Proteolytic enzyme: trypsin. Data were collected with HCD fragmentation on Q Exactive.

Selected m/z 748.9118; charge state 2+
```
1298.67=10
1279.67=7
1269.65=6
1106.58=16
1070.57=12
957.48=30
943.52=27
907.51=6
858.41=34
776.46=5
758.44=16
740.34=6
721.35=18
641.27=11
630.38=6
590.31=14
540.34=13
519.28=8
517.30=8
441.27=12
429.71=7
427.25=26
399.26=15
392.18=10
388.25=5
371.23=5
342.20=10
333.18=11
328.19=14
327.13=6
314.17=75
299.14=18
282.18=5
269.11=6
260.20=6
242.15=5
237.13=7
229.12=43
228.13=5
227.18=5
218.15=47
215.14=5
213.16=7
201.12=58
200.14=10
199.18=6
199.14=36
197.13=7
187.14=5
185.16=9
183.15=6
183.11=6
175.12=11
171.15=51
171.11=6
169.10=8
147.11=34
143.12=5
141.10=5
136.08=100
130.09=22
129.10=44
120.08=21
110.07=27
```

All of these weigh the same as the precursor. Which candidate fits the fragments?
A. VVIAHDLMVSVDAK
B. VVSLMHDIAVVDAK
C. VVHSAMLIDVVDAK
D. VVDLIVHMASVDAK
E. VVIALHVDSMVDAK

D; VVDLIVHMASVDAK.

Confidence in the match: confident, 99%
Peak assignments: 147.11 -> y1; 218.15 -> y2; 333.18 -> y3; 519.28 -> y5; 590.31 -> y6; 721.35 -> y7; 858.41 -> y8; 429.71 -> y8^2; 957.48 -> y9; 1070.57 -> y10; 1298.67 -> y12; 199.14 -> b2; 314.17 -> b3; 427.25 -> b4; 540.34 -> b5; 776.46 -> b7; 907.51 -> b8; 1279.67 -> b12; 129.10 -> y1-H2O; 130.09 -> y1-NH3; 200.14 -> y2-H2O; 201.12 -> y2-NH3; 171.15 -> a2; 399.26 -> a4; 185.16 -> internal IV-CO; 199.18 -> internal LI-CO; 213.16 -> internal IV; 227.18 -> internal LI; 229.12 -> internal DL; 237.13 -> internal VH; 269.11 -> internal HM; 328.19 -> internal VDL; 342.20 -> internal DLI; 441.27 -> internal VDLI; 110.07 -> immonium H